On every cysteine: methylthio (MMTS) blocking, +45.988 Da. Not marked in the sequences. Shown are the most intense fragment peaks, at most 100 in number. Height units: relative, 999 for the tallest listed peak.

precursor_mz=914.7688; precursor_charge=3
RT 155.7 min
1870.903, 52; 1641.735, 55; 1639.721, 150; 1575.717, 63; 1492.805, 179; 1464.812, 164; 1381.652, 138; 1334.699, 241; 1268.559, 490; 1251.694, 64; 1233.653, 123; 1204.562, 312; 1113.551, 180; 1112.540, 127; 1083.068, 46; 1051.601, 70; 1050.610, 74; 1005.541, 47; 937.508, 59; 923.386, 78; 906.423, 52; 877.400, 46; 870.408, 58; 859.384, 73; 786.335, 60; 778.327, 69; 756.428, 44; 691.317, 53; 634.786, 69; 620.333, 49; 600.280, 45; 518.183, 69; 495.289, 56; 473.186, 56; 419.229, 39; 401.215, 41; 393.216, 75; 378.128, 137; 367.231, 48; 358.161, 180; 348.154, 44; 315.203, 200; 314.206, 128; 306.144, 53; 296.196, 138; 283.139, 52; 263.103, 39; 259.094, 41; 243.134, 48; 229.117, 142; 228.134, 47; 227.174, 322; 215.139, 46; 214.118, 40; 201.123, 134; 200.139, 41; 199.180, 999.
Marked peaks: a_2 at 199.180, int(IS) at 201.123, int(LE-CO) at 215.139, b_2 at 227.174, int(DL) at 229.117, int(LE) at 243.134, int(FD) at 263.103, b_3-H2O at 296.196, int(SAF) at 306.144, b_3 at 314.206, int(DLE) at 358.161, b_4-H2O at 367.231, int(FDD) at 378.128, y_3 at 393.216, int(ISAF) at 419.229, int(DDLE) at 473.186, y_10++ at 634.786, y_11++ at 691.317, y_6 at 786.335, y_7 at 923.386, y_10-CH4SO at 1204.562, y_10 at 1268.559, y_11 at 1381.652, y_13 at 1639.721
Peptide: LISAFDDLEVEELPTFHDYDM[Oxidation]VK
Assignment confidence: 0.90
Theoretical neutral mass: 2741.2782 Da | Precursor error: +2.3 ppm | Share of listed intensity explained: 60% | Bond coverage: 8 of 22 | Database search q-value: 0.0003 | Protein: Exosome complex component RRP42 (RRP42, Q12277) | Taxon: Saccharomyces cerevisiae

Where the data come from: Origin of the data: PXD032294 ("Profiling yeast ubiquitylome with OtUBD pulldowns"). Sample: Saccharomyces cerevisiae. The sample: material: whole cell lysate, affinity pulldown eluate; medium: YPD; time: mid-exponential phase. Digestion protease: trypsin. Acquisition instrument: Q Exactive.